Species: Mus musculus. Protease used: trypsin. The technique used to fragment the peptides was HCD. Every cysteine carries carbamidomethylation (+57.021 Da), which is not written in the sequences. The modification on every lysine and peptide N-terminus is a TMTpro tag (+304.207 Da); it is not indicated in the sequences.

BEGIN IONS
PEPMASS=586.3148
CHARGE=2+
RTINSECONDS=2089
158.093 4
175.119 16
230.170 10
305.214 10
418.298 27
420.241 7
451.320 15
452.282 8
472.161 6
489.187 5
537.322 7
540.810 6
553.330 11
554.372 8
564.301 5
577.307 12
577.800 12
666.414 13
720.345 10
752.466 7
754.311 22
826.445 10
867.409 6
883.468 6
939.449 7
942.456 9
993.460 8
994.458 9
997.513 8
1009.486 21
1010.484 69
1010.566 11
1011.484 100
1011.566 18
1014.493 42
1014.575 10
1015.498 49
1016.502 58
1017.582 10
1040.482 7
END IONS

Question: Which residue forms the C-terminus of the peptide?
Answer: R, that is, arginine.

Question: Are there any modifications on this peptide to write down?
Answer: None to report.

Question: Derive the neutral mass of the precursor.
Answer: Taking the proton mass 1.00728 off the m/z and then multiplying by 2 gives 1170.615 Da.

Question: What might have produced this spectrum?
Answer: FTICGNR
Posterior probability: 0.99

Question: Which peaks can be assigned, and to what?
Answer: 158.093 is y1-17, 175.119 is y1, 305.214 is tag ion, 452.282 is b1, 489.187 is y4-17, 553.330 is b2, 577.307 is precursor-18^2, 577.800 is precursor-17^2, 666.414 is b3, 720.345 is y6, 826.445 is b4, 883.468 is b5, 997.513 is b6

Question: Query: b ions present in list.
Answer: b1, b2, b3, b4, b5 and b6.

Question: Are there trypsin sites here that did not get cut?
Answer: None present.

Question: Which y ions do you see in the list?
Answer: y1 and y6.